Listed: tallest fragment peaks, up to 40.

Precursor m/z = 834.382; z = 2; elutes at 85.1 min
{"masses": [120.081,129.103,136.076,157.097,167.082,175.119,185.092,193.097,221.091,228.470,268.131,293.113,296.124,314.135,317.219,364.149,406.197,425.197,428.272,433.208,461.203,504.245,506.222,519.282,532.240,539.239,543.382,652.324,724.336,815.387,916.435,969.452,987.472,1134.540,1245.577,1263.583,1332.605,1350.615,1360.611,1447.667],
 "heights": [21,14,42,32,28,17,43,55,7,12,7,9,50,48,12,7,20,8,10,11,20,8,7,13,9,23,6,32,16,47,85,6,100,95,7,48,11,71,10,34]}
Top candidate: GYPSEFATYLNFCR - almost certain
PTMs: none | Elemental formula: C77H106N18O22S | Bond coverage: 11 of 13 | Taxon: Homo sapiens | Measured neutral mass: 1666.749 Da
Ions assigned: y8 (987.472) | y9 (1134.540) | y7 (916.435) | y11 (1350.615) | a2 (193.097) | int. PSE-H2O (296.124) | int. PSE (314.135) | y10 (1263.583) | y6 (815.387) | int. PS (185.092) | imm(Y) (136.076) | y12 (1447.667) | int. PS-CO (157.097) | y5 (652.324) | int. PS-H2O (167.082) | y4 (539.239) | imm(F) (120.081) | int. PSEF (461.203) | y1 (175.119) | y12++ (724.336) | y11-H2O (1332.605) | int. PSEFA (532.240) | y3 (425.197) | y10-H2O (1245.577) | b2 (221.091) | int. SEF (364.149)

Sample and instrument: The sample was obtained from Homo sapiens. Pull-down of endogenously NeonGreen-tagged DNA polymerase theta (Polθ) from nuclear extracts of HEK-293T knock-in cells to identify its binding partners, compared with the same beads incubated in extracts of untagged parental HEK cells. The study addresses how Polθ repairs DNA double-strand breaks in mitosis and interacts with homologous recombination proteins; three independent experiments were analysed. Sample details: strain: HEK-293T; material: nuclear extract; extract: mNeonGreen-Trap immunoprecipitation. Proteins were proteolysed with trypsin. Run on Orbitrap Exploris 480, fragmented with HCD.